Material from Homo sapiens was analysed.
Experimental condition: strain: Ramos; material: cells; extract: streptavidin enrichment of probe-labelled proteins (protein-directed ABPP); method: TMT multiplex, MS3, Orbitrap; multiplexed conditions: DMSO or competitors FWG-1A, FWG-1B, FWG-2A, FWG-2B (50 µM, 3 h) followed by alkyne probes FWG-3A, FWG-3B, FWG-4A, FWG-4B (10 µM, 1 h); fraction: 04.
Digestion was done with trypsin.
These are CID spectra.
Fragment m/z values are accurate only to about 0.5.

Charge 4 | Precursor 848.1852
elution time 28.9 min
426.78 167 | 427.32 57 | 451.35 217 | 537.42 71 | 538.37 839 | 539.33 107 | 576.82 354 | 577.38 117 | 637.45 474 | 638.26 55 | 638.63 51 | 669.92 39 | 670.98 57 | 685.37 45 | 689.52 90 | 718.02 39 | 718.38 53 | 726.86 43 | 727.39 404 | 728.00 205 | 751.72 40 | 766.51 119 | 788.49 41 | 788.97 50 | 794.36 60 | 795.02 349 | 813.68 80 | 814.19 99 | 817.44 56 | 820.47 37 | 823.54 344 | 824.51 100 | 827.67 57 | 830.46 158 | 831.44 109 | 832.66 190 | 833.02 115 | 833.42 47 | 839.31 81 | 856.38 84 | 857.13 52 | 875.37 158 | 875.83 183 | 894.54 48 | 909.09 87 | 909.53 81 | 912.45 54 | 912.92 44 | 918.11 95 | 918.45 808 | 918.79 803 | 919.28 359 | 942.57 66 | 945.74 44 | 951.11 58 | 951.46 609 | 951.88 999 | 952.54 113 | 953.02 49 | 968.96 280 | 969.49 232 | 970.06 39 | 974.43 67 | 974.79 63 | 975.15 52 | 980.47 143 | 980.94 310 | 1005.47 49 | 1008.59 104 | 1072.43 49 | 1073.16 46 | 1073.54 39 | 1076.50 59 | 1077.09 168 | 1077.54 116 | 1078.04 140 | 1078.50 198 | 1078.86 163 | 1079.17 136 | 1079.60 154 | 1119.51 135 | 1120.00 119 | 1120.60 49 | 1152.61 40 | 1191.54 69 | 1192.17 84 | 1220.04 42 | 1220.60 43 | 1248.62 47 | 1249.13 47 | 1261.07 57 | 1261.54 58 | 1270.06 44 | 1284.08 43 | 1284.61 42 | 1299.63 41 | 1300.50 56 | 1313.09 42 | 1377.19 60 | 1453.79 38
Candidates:
1. (+304.21)-K(+304.21)DQGDGEDSRSPEAATEGGAGEVSK(+304.21) [0.99]
Modified residues: a TMTpro tag on the N-terminus, a TMTpro tag on K1 and a TMTpro tag on K25
Chemical formula: C121[13C]21H232N34[15N]6O54
Error: -1.4 ppm
Explained intensity: 46%
Cleavages seen: 11 of 24
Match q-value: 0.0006
Organism: Homo sapiens
Observed mass: 3388.712 Da
Order not fixed by the main ion series: K1-D2, Q3-D5, G6-E7, S9-E17
Fragment matches: 426.78 b2 2+ | 451.35 y1 | 538.37 y2 | 539.33 y2 iso1 | 576.82 b5 2+ | 637.45 y3 | 638.26 y3 iso1 | 669.92 b7 2+ | 727.39 b8 2+ | 766.51 y4 | 795.02 b17 3+ or y14-H2O 2+ | 823.54 y5 | 824.51 y5 iso1 | 833.02 b19 3+ | 894.54 y6 | 918.45 b22 3+ | 951.88 b23 3+ | 968.96 y17 2+ | 980.94 b24 3+ | 1008.59 y8 | 1119.51 y20 2+ | 1152.61 b5 | 1248.62 b19 2+ | 1377.19 b22 2+ | 1453.79 b8